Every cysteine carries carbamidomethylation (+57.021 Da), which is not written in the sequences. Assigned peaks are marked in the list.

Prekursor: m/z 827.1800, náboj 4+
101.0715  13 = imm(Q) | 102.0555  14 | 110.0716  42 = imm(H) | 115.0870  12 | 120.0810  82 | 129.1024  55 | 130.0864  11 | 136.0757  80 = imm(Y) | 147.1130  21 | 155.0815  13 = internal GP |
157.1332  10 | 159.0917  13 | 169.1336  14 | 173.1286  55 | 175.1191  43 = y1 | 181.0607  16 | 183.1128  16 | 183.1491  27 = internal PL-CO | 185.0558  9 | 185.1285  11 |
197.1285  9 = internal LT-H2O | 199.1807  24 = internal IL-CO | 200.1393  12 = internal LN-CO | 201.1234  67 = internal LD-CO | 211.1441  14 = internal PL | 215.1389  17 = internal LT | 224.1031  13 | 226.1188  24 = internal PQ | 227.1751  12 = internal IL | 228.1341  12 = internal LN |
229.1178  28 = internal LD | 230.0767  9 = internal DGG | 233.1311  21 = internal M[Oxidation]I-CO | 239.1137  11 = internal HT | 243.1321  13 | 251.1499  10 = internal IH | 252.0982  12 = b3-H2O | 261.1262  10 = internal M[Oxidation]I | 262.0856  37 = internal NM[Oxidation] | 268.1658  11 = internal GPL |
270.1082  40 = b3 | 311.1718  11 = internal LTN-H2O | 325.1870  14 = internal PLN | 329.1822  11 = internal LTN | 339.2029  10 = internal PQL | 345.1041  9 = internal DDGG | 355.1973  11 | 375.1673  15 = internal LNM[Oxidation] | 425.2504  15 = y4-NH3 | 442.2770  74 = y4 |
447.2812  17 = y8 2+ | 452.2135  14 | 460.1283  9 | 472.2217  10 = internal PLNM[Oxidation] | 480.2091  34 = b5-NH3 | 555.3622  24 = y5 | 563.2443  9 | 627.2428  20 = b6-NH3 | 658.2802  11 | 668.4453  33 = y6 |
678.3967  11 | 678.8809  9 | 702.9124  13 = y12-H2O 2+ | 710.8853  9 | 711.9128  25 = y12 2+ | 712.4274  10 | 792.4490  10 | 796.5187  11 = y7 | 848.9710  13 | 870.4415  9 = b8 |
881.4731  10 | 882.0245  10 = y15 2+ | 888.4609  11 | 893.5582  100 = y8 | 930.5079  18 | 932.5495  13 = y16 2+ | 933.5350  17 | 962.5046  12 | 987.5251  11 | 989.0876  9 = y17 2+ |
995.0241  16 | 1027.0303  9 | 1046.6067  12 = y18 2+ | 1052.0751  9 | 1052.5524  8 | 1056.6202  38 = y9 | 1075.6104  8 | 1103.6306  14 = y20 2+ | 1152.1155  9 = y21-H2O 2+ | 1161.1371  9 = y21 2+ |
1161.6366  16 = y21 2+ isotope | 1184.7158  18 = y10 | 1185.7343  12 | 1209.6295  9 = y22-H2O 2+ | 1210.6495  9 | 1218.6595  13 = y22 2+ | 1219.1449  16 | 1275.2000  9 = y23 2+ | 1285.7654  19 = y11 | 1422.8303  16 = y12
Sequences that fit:
* DGPLNM[Oxidation]ILDDGGDLTNLIHTKYPQLLPGIR (fairly confident)
Mods: oxidation on M6; Calculated monoisotopic mass: 3304.7126 Da; Share of listed intensity explained: 66%; Taxon: Homo sapiens; Stretches of unproven order: D1-P3, L4-I7, N16-I18, P27-I29

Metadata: The sample originates from Homo sapiens. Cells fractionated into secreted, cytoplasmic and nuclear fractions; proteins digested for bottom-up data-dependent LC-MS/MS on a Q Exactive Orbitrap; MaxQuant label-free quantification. Experimental condition: material: primary fibroblasts; treatment: untreated control; extract: cytoplasmic fraction; method: LC-MS/MS data-dependent, Q Exactive, label-free. The proteins underwent trypsin digestion. Fragmentation method: HCD.